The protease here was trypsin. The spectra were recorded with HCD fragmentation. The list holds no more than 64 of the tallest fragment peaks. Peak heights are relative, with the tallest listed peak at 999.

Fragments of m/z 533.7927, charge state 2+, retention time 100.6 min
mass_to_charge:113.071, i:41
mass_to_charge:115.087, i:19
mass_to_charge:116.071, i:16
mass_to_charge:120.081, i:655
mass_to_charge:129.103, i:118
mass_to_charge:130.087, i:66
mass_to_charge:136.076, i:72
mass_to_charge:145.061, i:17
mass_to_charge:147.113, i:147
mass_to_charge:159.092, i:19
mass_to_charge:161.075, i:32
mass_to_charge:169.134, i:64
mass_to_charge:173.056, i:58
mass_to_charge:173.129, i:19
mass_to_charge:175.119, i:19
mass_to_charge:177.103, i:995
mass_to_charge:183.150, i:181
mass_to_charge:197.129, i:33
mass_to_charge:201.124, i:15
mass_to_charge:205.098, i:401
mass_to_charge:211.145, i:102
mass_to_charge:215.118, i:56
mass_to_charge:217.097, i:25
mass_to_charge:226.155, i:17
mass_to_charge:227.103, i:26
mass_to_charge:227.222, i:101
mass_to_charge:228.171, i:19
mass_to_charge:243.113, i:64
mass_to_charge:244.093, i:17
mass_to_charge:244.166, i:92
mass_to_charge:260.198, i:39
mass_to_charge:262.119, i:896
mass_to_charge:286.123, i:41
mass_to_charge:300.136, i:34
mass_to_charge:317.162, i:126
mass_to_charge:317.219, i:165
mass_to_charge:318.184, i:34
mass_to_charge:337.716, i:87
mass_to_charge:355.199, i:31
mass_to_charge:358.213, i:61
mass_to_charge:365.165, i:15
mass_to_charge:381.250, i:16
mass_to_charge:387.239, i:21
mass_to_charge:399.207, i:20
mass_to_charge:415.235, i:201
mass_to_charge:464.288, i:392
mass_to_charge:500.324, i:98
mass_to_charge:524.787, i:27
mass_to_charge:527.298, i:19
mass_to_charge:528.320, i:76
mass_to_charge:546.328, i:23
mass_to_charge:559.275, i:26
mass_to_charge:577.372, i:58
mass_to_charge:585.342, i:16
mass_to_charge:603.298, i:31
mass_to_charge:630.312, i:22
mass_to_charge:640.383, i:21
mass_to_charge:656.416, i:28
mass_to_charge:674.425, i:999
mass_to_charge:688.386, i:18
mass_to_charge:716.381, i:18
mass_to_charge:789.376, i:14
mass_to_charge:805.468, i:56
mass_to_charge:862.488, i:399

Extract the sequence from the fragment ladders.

A neutral mass of 1065.571 Da follows from the precursor at m/z 533.7927 with charge 2+.

y series | from C-terminus | start H2O + H+ (19.018):
y1 147.113: +128.095 = K
y2 260.198: +113.085 = L/I
y3 317.219: +57.021 = G
y4 464.288: +147.069 = F
y5 577.372: +113.084 = L/I
y6 674.425: +97.053 = P
y7 805.468: +131.043 = M
y8 862.488: +57.020 = G
Mass difference, last y ion to MH+: 204.09 = maybe F + G; order not shown

b ladder from the N-terminus, baseline proton = 1.007:
b2 205.098: +204.091 = maybe F + G; order not shown
b3 262.119: +57.021 = G
b ion 603.298: +341.179 = a gap of unknown composition

Partial sequence: {204.091}GMPLFGLK. Each L may be isoleucine.

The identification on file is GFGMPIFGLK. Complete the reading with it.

GF weighs 204.090, for the gap of 204.091.
The whole peptide comes to 1065.568 Da, against 1065.571 measured.

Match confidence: firm
Assignments:
m/z 120.08: Imm-F
m/z 129.10: y1-H2O
m/z 130.09: y1-NH3
m/z 147.11: y1
m/z 177.10: a2
m/z 183.15: internal-PI-CO
m/z 205.10: b2
m/z 211.15: internal-PI
m/z 260.20: y2
m/z 262.12: b3
m/z 286.12: internal-GMP
m/z 317.22: y3
m/z 318.18: internal-IFG
m/z 337.72: y6²⁺
m/z 358.21: internal-PIF
m/z 399.21: internal-GMPI
m/z 415.24: internal-PIFG
m/z 464.29: y4
m/z 524.79: p-H2O²⁺
m/z 528.32: internal-PIFGL
m/z 577.37: y5
m/z 603.30: b6
m/z 674.43: y6
m/z 789.38: b8-H2O
m/z 805.47: y7
m/z 862.49: y8